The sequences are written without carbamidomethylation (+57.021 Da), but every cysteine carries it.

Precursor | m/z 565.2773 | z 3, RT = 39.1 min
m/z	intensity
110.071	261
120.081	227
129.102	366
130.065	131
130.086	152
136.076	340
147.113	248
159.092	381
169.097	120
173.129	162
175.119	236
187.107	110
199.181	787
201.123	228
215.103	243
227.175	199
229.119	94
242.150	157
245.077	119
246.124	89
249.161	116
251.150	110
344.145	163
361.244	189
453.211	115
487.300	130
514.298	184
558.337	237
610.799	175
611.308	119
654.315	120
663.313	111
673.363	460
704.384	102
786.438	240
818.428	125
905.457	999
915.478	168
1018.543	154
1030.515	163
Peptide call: LSWSPAEDHNAPIEK
Posterior probability: 0.90
Bond coverage: 4 of 14 | From protein: Neural cell adhesion molecule L1 (L1CAM, G1TR57) | Organism: Oryctolagus cuniculus
Fragment assignments: 147.113 = y1, 610.799 = y11++, 654.315 = y12++, 201.123 = b2, 129.102 = y1-H2O, 130.086 = y1-NH3, 905.457 = y8-H2O, 173.129 = a2, 110.071 = Imm-H, 159.092 = Imm-W
Probably co-isolated: VDEIDAAIQR [z=2] - 175.119 = y1, 215.103 = b2, 344.145 = b3, 487.300 = y4, 558.337 = y5, 673.363 = y6, 1030.515 = y9

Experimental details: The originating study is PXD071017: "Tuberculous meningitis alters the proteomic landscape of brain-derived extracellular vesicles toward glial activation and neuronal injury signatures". The sample comes from Oryctolagus cuniculus. Conditions of this sample: material: brain-derived extracellular vesicles. Proteins were subjected to digestion with trypsin. Data acquired on Orbitrap Exploris 240.